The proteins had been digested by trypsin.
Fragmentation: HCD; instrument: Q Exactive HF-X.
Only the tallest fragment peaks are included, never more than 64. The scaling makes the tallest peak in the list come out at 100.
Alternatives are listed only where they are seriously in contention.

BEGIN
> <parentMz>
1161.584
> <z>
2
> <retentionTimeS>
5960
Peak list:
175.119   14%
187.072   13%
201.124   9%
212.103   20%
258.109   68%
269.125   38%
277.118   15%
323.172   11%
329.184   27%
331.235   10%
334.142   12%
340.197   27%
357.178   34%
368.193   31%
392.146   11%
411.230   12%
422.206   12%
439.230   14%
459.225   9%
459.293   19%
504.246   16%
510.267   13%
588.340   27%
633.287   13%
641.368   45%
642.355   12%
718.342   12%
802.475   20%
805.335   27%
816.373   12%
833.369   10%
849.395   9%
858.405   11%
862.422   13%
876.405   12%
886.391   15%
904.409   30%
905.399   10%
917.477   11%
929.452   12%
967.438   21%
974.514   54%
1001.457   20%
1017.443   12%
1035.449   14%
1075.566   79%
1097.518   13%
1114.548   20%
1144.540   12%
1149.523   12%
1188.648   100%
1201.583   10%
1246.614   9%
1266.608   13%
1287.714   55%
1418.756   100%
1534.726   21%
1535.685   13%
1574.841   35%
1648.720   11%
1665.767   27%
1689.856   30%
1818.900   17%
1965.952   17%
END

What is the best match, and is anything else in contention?
ADAVFEDGVMVLTGDTIEQAIK
Conf.: 0.99
Not ruled out: none in contention

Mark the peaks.
y3 331.24
y4 459.29
y5 588.34
y7 802.48
y9 974.51
y10 1075.57
y11 1188.65
y12 1287.71
y13 1418.76
y15 1574.84
y16 1689.86
y17 1818.90
b2 187.07
b3 258.11
b4 357.18
b5 504.25
b6 633.29
b8 805.34
b9 904.41
b10 1035.45
b9-H2O 886.39
b10-H2O 1017.44
a4 329.18
a9 876.41
int(FE) 277.12
int(FED) 392.15

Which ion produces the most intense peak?
m/z 1188.648 is identified as y11, representing the last 11 residues (LTGDTIEQAIK), charge 1+.

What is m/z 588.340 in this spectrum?
m/z 588.340 is identified as y5, representing the last 5 residues (EQAIK), charge 1+.

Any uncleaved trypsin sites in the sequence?
It has none.

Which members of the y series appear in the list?
y3, y4, y5, y7, y9, y10, y11, y12, y13, y15, y16 and y17.